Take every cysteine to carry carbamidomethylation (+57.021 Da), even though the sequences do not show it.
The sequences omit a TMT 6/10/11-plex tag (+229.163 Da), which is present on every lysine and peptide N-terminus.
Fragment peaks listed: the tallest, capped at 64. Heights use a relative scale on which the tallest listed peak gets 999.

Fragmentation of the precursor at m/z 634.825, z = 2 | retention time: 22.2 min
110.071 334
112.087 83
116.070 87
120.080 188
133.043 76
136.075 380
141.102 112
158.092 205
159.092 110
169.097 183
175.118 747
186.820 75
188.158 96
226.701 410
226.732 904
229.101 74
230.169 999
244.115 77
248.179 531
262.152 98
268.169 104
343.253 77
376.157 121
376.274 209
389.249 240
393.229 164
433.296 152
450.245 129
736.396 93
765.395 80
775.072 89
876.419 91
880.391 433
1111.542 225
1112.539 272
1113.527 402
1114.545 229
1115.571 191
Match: YGWEDITR 99%
Chemical formula: C55[13C]4H86N13[15N]O17
Intensity explained: 40%
Bond coverage: 5 of 7
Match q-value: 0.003
Measured neutral mass: 1267.635 Da
Residues whose order the peaks leave open: W3-E4, I6-T7
Peak assignments: 175.118 (y1+) | 389.249 (y3+) | 876.419 (y7+) | 393.229 (b1+) | 450.245 (b2+) | 765.395 (b4+) | 880.391 (b5+) | 158.092 (y1-NH3+) | 112.087 (imm R-NH3) | 136.075 (imm Y) | 159.092 (imm W) | 230.169 (whole tag)

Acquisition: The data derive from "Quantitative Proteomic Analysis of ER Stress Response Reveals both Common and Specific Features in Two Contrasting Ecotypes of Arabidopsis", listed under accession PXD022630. Sample organism: Arabidopsis thaliana. Experimental condition: material: whole seedlings. Proteolysis: trypsin. Spectra from Q Exactive, fragmentation method HCD.